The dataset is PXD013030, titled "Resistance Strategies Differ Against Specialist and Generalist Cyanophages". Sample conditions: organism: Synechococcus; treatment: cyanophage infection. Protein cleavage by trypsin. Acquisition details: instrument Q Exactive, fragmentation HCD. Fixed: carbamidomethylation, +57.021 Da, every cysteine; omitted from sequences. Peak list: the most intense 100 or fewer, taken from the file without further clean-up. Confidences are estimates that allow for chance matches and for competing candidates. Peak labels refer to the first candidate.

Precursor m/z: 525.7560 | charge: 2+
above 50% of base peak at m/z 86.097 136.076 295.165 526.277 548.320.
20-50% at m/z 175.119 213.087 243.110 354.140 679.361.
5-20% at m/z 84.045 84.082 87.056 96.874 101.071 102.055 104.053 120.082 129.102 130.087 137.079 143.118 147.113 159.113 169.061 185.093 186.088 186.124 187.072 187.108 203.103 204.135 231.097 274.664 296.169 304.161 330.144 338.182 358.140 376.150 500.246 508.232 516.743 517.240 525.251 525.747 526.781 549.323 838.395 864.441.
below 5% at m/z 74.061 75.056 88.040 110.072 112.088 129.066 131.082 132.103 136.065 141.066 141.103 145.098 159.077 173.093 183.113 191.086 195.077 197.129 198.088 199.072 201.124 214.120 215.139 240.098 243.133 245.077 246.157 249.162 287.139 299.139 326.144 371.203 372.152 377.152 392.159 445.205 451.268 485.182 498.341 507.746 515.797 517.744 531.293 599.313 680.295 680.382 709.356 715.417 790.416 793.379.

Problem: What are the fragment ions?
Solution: y1+ (175.119), y2+ (338.182), y3+ (451.268), y4+ (548.320), y4++ (274.664), y5+ (679.361), y7+ (864.441), b2+ (187.072), b4+ (372.152), y4-NH3+ (531.293), b2-H2O+ (169.061), b4-H2O+ (354.140), b5-H2O+ (485.182), a1+ (102.055), a2+ (159.077), internal-GQ (186.088), internal-GGQ (243.110), E-H2O immonium (84.045), L/I immonium (86.097), Q immonium (101.071), M immonium (104.053), R-NH3 immonium (112.088), Y immonium (136.076), Y immonium iso1 (137.079), y4+ iso1 (549.323)

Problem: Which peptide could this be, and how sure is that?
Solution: EGGQMPLYR, very high

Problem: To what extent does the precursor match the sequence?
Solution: m/z calculated: 525.7555. Resulting error: +1.0 ppm.